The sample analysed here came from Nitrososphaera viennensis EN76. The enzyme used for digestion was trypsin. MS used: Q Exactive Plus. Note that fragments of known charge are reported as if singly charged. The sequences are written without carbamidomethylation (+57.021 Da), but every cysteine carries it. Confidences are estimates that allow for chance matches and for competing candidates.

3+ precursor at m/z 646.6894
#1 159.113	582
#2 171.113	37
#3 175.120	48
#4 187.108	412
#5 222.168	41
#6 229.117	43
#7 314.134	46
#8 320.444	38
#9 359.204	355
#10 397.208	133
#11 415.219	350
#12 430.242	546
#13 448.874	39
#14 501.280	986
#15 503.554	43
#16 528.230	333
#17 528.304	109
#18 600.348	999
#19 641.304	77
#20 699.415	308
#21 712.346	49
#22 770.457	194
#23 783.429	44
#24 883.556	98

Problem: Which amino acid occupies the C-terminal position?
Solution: Arginine, symbol R.

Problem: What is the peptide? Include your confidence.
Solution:
1) SVLDIPESVDLAVVAAPSR, 99%

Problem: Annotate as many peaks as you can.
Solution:
- a2+, 159.113
- int(AV), 171.113
- y1+, 175.120
- b2+, 187.108
- int(LD), 229.117
- int(PES), 314.134
- y3+, 359.204
- b4-H2O+, 397.208
- b4+, 415.219
- y4+, 430.242
- y5+, 501.280
- int(PESVD), 528.230
- b5+, 528.304
- y6+, 600.348
- y7+, 699.415
- y8+, 770.457

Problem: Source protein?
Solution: Acetyl-CoA synthetase (ADP-forming) (NVIE_024650, A0A060HJJ1), residues 58 to 76.